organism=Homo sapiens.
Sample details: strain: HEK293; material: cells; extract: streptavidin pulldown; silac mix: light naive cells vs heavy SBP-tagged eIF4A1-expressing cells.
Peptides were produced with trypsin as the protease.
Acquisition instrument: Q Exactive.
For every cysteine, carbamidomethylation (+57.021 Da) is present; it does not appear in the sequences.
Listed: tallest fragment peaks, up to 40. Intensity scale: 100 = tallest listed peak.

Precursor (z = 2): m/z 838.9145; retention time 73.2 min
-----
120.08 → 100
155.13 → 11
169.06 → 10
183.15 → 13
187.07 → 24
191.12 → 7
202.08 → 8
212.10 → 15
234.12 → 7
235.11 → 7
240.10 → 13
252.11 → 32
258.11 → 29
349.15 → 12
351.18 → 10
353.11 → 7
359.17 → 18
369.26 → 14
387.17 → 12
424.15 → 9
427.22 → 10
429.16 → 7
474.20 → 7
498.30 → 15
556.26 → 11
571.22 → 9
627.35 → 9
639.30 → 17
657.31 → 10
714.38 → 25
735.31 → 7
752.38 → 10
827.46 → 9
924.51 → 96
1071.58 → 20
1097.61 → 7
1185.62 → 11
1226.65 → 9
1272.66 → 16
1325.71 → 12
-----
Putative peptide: EGAFSNFPISEETIK(+8)
Match confidence: 99%
Other candidates: -
Molecular formula: C69[13C]6H113N15[15N]2O26
Precursor error: -2.4 ppm
Observed mass: 1675.814 Da
Residues the ladder does not order: E1-G2, T13-I14
Assignments:
120.08,Imm-F
924.51,y(8)
258.11,b(3)
714.38,y(6)
187.07,b(2)
1071.58,y(9)
359.17,int NFP
1272.66,y(11)
498.30,y(4)
369.26,y(3)
240.10,b(3)-H2O
349.15,int FSN
387.17,b(4)-H2O
155.13,y(1)
556.26,int PISEE
1185.62,y(10)
657.31,int PISEET
427.22,int PISE
169.06,b(2)-H2O
827.46,y(7)
627.35,y(5)
202.08,int SN
235.11,int FS
735.31,b(7)-H2O
474.20,b(5)-H2O